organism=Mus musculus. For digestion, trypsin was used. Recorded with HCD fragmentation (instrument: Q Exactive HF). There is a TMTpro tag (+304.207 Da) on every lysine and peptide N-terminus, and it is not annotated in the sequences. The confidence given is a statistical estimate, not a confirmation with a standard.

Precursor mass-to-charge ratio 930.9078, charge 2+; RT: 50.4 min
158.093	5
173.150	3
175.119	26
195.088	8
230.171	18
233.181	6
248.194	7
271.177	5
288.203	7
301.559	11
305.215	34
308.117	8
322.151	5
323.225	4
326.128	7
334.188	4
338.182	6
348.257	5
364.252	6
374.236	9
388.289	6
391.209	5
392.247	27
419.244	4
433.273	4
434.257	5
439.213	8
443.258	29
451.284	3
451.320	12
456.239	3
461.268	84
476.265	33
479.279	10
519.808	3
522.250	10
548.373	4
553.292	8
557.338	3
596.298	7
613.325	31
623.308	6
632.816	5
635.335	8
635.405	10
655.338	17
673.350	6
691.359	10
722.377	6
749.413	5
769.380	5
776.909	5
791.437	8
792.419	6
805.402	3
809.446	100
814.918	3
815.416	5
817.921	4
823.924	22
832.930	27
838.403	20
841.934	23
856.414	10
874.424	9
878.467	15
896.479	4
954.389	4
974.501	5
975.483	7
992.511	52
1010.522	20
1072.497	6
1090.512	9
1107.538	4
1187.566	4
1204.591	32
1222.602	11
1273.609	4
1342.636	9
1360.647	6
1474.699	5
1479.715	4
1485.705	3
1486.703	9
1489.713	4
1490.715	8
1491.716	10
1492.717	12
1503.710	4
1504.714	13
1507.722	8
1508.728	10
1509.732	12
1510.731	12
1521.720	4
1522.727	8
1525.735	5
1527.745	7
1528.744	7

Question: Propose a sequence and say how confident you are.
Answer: SS[Phospho]PDNS[Phospho]PVHGMLR
Confidence: confident

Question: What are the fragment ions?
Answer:
y1: 175.119
y2: 288.203
y3: 419.244
y4: 476.265
y5: 613.325
y7: 809.446
b1: 392.247
y1-NH3: 158.093
y2-NH3: 271.177
y5-NH3: 596.298
y7-NH3: 792.419
y8-H3PO4: 878.467
y9-H3PO4: 992.511
y10-H3PO4: 1107.538
y11-H3PO4: 1204.591
b2-H3PO4: 461.268
b4-H3PO4: 673.350
b6-H3PO4: 954.389
a1: 364.252
internal HG: 195.088
internal HGM: 326.128
internal PVH: 334.188
internal PVHG: 391.209
internal HGML: 439.213
internal PVHGM: 522.250
internal PVHGML: 635.335
cleaved tag: 305.215